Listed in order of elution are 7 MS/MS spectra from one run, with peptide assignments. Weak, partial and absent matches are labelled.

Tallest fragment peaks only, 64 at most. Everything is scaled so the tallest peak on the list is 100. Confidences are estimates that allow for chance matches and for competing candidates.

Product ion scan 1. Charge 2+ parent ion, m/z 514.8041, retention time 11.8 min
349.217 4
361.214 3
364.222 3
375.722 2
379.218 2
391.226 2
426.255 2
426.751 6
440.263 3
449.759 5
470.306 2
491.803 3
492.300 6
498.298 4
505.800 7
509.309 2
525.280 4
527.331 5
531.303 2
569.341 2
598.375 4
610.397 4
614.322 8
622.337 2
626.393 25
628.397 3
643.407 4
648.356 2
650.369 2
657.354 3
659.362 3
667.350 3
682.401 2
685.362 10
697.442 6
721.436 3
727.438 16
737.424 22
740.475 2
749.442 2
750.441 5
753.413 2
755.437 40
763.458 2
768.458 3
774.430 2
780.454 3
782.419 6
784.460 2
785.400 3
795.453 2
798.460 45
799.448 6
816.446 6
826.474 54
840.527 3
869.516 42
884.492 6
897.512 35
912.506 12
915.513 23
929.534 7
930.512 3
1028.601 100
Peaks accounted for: 470.306 (a4); 498.298 (b4); 505.800 (parent-H2O^2); 527.331 (LREK internal); 531.303 (y5); 626.393 (b5); 727.438 (a6); 737.424 (b6-H2O); 755.437 (b6); 816.446 (y7); 826.474 (b7); 869.516 (a8); 897.512 (b8); 912.506 (y8-NH3); 929.534 (y8); 1028.601 (parent)
Interpretation: VLREKEAAL
Assignment confidence: 98%
Other possibilities: nothing close
Elemental formula: C45H81N13O14
Precursor mass error: -8.7 ppm
Matched intensity: 63%
Measured neutral mass: 1027.594 Da
Residues whose order the peaks leave open: R3-E4

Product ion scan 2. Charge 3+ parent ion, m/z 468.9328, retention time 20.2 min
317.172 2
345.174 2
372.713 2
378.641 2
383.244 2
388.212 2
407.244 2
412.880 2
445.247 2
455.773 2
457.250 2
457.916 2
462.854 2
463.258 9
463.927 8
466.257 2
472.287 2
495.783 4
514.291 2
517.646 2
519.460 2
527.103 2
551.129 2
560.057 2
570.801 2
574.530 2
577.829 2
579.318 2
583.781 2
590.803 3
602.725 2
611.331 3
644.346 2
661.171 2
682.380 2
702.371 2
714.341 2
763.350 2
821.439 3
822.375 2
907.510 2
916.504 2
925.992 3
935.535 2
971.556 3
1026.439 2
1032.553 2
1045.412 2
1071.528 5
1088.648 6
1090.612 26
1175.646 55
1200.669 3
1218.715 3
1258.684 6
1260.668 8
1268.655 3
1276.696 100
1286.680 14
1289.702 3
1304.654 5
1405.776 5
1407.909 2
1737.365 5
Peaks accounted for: 317.172 (b3); 407.244 (HLR internal); 457.250 (y3-NH3); 463.258 (parent-NH3^3); 466.257 (b8^2); 514.291 (b9-NH3^2); 579.318 (y9-H2O^2); 611.331 (y4); 682.380 (y5); 821.439 (y6-NH3); 1088.648 (y8); 1175.646 (y9); 1200.669 (b10); 1258.684 (y10-H2O); 1276.696 (y10)
Interpretation: KTSHLRAHLRW
Assignment confidence: 95%
Other possibilities: nothing close
Elemental formula: C63H101N23O14
Precursor mass error: -9.4 ppm
Matched intensity: 55%
Measured neutral mass: 1403.777 Da
Residues whose order the peaks leave open: H4-R6, L9-R10

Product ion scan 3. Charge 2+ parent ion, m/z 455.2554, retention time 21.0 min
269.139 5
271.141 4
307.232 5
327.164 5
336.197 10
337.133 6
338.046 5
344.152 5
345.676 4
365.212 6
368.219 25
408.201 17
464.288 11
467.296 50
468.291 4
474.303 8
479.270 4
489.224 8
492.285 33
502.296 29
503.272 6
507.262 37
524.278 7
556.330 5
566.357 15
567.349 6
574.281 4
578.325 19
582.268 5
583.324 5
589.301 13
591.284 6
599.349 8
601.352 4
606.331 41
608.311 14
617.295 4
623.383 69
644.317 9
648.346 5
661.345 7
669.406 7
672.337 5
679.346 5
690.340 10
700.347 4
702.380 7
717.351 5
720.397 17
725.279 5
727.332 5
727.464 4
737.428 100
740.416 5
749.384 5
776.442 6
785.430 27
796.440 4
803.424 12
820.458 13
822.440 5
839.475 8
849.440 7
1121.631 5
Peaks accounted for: 271.141 (NGV internal); 336.197 (VVH internal); 344.152 (b4); 368.219 (y3); 467.296 (y4); 468.291 (y4 M+1); 524.278 (b6-H2O); 566.357 (y5); 623.383 (y6); 661.345 (b7-H2O); 679.346 (b7); 720.397 (y7-NH3); 737.428 (y7); 820.458 (y8-H2O)
Interpretation: ATNGVVHVI
Assignment confidence: 98%
Other possibilities: nothing close
Elemental formula: C40H68N12O12
Precursor mass error: -12.9 ppm
Matched intensity: 41%
Measured neutral mass: 908.496 Da
Residues whose order the peaks leave open: A1-T2, V8-I9

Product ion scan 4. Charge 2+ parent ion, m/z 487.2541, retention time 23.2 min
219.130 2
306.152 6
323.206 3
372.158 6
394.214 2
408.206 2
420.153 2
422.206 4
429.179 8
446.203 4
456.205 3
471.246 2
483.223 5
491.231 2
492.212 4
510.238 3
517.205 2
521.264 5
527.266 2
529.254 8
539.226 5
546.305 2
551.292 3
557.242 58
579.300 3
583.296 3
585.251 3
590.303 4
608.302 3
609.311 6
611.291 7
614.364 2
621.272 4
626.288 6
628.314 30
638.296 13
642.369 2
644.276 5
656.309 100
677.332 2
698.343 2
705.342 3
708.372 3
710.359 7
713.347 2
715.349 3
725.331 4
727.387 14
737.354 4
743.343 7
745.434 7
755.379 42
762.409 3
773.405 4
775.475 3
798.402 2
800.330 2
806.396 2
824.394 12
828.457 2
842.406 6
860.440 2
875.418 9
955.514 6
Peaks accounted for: 219.130 (y2); 372.158 (b3); 422.206 (HGQV internal); 429.179 (b4); 529.254 (a5); 539.226 (b5-H2O); 557.242 (b5); 628.314 (a6); 638.296 (b6-H2O); 656.309 (b6); 727.387 (a7); 737.354 (b7-H2O); 755.379 (b7); 824.394 (b8-H2O); 842.406 (b8)
Interpretation: FSHGQVVSL
Assignment confidence: 95%
Other possibilities: nothing close
Elemental formula: C44H68N12O13
Precursor mass error: -9.5 ppm
Matched intensity: 64%
Measured neutral mass: 972.494 Da
Residues whose order the peaks leave open: F1-H3

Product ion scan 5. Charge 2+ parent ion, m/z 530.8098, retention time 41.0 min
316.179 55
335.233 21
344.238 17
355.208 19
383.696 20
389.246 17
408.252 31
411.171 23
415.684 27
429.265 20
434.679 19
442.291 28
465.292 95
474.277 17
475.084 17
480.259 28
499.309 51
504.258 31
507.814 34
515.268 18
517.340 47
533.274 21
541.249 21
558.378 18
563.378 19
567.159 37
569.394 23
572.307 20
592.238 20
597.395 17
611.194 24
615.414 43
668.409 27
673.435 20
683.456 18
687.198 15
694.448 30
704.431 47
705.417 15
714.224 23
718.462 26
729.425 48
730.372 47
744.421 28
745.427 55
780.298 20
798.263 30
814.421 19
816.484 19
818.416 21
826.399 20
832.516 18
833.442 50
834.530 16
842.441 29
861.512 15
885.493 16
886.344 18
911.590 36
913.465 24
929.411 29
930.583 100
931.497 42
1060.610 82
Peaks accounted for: 316.179 (y3); 389.246 (FKI internal); 408.252 (y7-NH3^2); 429.265 (y4); 465.292 (y8^2); 504.258 (b4); 517.340 (KFKI internal); 704.431 (y6); 745.427 (b6); 832.516 (y7); 911.590 (y8-H2O); 1060.610 (parent)
Interpretation: MPKFKIPSL
Assignment confidence: 95%
Other possibilities: nothing close
Elemental formula: C51H85N11O11S
Precursor mass error: -9.4 ppm
Matched intensity: 28%
Measured neutral mass: 1059.605 Da
Residues whose order the peaks leave open: P7-L9

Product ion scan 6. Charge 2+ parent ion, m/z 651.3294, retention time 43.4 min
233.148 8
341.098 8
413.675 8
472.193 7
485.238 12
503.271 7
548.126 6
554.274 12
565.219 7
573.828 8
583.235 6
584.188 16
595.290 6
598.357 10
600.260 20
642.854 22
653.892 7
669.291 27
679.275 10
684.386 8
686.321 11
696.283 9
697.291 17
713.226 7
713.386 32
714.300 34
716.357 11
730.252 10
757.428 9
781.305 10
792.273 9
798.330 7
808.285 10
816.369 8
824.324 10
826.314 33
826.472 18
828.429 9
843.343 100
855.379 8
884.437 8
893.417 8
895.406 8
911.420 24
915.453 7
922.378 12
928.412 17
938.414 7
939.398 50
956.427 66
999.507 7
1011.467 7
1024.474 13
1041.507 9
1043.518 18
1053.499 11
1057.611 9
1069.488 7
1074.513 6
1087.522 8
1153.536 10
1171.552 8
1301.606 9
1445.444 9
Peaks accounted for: 233.148 (y2); 485.238 (b4); 583.235 (b5-NH3); 600.260 (b5); 684.386 (y6-H2O); 696.283 (b6-H2O); 714.300 (b6); 826.314 (b7-NH3); 843.343 (b7); 938.414 (b8-H2O); 939.398 (b8-NH3); 956.427 (b8); 1041.507 (y9-H2O); 1153.536 (b10-NH3); 1171.552 (y10-NH3)
Interpretation: IENQDNELLTL
Assignment confidence: 98%
Other possibilities: nothing close
Elemental formula: C55H92N14O22
Precursor mass error: -5.2 ppm
Matched intensity: 42%
Measured neutral mass: 1300.644 Da
Residues whose order the peaks leave open: I1-Q4, T10-L11

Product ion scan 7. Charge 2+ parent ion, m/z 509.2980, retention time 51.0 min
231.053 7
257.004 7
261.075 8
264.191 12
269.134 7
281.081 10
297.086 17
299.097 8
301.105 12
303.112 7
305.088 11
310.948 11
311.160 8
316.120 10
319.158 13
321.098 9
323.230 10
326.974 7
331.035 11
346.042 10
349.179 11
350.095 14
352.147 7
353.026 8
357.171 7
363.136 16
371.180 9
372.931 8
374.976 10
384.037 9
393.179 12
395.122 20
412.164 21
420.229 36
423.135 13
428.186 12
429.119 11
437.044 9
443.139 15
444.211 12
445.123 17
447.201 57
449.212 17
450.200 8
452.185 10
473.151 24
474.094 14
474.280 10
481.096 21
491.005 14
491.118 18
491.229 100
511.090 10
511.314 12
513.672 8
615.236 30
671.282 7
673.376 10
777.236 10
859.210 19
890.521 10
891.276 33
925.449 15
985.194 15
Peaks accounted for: nothing assigned
Interpretation: not identified
Measured neutral mass: 1016.581 Da

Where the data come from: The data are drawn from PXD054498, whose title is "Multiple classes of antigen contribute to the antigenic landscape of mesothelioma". Sample from Homo sapiens. Enzyme field: none; sample not digested. Measured on Bruker Daltonics timsTOF series.